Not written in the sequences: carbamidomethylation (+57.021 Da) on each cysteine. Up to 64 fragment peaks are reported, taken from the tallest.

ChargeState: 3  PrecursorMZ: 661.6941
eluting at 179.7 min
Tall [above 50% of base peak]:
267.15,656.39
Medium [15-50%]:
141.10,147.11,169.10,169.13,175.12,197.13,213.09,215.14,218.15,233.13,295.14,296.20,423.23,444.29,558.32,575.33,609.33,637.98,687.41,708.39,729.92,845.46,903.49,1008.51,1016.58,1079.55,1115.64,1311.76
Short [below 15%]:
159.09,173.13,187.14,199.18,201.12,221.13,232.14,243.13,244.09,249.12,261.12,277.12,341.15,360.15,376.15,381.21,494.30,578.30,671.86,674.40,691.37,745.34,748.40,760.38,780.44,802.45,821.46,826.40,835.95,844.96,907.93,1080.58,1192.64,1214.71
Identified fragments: 175.12 (y1 +R) | 444.29 (y4 +GIV) | 687.41 (y6 +KD) | 802.45 (y7 +D) | 903.49 (y8 +T) | 1016.58 (y9 +L) | 1115.64 (y10 +V) | 558.32 (y10++) | 1214.71 (y11 +V) | 1311.76 (y12 +P) | 656.39 (y12++) | 729.92 (y13++ +F) | 780.44 (y14++ +T) | 844.96 (y15++ +E) | 295.14 (b2 +FF) | 1080.58 (b9) | 835.95 (y15-H2O++) | 267.15 (a2) | 169.13 (PV-CO internal) | 187.14 (LT-CO internal) | 197.13 (PV internal) | 215.14 (LT internal) | 221.13 (TF-CO internal) | 249.12 (TF internal) | 277.12 (FE internal) | 296.20 (PVV internal)
Call: FFETFPVVLTDKDGIVR
Estimated probability: 99%
Other candidates: none
Mods: none | Chemical formula: C94H143N21O26 | Calculated monoisotopic mass: 1982.0513 Da | Share of listed intensity explained: 51% | Bonds covered: 12 of 16 | Observed mass: 1982.060 Da | Peptide ends: one end was not made by the enzyme

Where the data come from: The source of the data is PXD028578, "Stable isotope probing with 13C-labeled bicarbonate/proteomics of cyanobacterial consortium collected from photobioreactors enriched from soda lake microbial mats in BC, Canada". Species of origin: Phormidium sp. OSCR. Sample details: material: cell pellet; treatment: 13C-bicarbonate (2% 13C); setting: stirred photobioreactor, 16:8 h light:dark. Digested with trypsin. Measured on Q Exactive (HCD).